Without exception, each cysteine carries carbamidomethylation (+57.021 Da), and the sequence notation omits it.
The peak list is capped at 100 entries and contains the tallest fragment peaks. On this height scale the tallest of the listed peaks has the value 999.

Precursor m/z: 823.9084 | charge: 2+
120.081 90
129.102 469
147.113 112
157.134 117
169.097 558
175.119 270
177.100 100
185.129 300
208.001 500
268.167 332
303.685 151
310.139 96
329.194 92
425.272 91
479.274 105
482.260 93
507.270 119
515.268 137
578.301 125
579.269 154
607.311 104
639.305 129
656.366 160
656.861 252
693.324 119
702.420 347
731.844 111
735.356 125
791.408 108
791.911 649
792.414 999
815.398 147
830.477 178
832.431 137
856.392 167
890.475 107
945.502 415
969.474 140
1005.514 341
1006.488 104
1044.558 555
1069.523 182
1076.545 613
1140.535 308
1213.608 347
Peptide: LAGQHADYLVWAM[Oxidation]R
Est. probability: 0.99
Chemical formula: C74H111N21O20S | Monoisotopic mass: 1645.8035 Da | Explained intensity: 53% | Bonds covered: 9 of 13 | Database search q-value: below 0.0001 | Precursor neutral mass: 1645.802 Da | Residues the ladder does not order: L1-A2, G3-Q4, W11-M13
Annotation: 792.414 precursor-CH4SO^2+i | 791.911 precursor-CH4SO^2 | 1076.545 y9-CH4SO | 1213.608 y10-CH4SO | 1005.514 y8-CH4SO | 1140.535 y9 | 185.129 b2 | 175.119 y1 | 1069.523 y8 | 856.392 b8 | 579.269 y4 | 815.398 precursor-NH3^2 | 969.474 b9 | 515.268 y4-CH4SO | 639.305 y10^2 | 578.301 b6 | 693.324 b7 | 507.270 b5 | 157.134 a2 | 731.844 y12^2 | 791.408 y6 | 479.274 a5 | 329.194 y3-CH4SO

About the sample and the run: This sample is of Burkholderia sp. H5.7(2011) origin. Sample conditions: strain: SRS-46; genome: SAMN08567954; material: cells; treatment: uranyl nitrate; dose: 1000 µM uranium; time: 1 day; medium: 4 M medium with 0.04% yeast extract. Enzyme used for proteolysis: trypsin. Instrument = Q Exactive.